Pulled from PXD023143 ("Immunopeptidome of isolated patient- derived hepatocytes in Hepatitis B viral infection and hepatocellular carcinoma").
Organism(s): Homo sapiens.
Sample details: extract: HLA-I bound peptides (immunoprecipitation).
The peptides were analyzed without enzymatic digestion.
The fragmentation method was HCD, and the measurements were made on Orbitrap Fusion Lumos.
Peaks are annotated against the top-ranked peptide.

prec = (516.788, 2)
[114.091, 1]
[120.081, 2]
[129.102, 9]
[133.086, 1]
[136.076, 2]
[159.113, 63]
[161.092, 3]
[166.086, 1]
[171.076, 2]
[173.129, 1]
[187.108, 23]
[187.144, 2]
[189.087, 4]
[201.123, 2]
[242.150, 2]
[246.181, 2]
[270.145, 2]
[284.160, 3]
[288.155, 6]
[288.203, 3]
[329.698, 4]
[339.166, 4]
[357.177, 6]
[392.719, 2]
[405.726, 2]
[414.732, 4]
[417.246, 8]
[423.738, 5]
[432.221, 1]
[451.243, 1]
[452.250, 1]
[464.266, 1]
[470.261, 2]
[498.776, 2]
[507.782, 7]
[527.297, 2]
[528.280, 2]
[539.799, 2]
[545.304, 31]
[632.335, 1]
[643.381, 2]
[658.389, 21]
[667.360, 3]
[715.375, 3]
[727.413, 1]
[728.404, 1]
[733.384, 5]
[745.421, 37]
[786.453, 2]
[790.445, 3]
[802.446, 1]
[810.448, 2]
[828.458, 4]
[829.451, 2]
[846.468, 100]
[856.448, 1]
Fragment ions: y1-H2O = 114.091, a2 = 159.113, internal TS-CO = 161.092, internal TS-H2O = 171.076, internal VT-CO = 173.129, b2 = 187.108, internal TS = 189.087, internal VT = 201.123, internal IQ = 242.150, b3-H2O = 270.145, b3 = 288.155, y2 = 288.203, y5 2+ = 329.698, b4-H2O = 357.177, y7-H2O 2+ = 414.732, y3 = 417.246, y7 2+ = 423.738, b8 2+ = 451.243, y8-H2O 2+ = 464.266, b5-H2O = 470.261, precursor-H2O 2+ = 507.782, y4-H2O = 527.297, y4-NH3 = 528.280, y4 = 545.304, y5 = 658.389, y6-H2O = 727.413, y6 = 745.421, y7-H2O = 828.458, y7 = 846.468
Putative IDs: {"SVTSIQERI": 0.99}
Modified residues: none
Chemical formula: C43H77N13O16
Explained intensity: 85%
Bonds covered: 7 of 8
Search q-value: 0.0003
Species: Homo sapiens